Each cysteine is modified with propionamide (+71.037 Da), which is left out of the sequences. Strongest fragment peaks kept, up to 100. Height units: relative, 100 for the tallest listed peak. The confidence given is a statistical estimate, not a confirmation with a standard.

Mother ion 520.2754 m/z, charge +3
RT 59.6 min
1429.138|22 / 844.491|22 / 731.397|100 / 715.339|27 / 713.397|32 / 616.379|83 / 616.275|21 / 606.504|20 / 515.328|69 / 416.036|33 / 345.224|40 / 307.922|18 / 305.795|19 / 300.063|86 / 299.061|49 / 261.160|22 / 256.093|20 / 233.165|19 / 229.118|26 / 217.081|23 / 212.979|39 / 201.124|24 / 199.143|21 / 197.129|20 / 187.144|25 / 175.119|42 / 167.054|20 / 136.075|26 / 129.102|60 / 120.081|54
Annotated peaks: 175.12 (y1), 199.14 (int. VV), 201.12 (int. ID-CO), 217.08 (int. SE), 229.12 (int. ID), 256.09 (b3-H2O), 345.22 (y3), 515.33 (y5), 616.38 (y6), 713.40 (y7-H2O), 844.49 (y8)
Ranking:
1. GSEQDVVIDTGLGLR [90%]
Error: +2.9 ppm
Cleavages seen: 5 of 14
Protein match: Acyl-coenzyme A thioesterase MBLAC2 (MBLAC2, A5PJT0)
Organism: Bos taurus
Neutral mass: 1557.804 Da
Order not shown by the fragments: G1-V7, I8-D9, G11-L12, G13-L14

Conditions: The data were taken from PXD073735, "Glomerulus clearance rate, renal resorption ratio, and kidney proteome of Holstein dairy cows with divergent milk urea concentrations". The sample originates from Bos taurus. The sample: strain: German Holstein; material: kidney cortex and medulla; medium: total mixed ration, 15% crude protein. Proteolytic enzyme: trypsin. Data were collected on Q Exactive HF.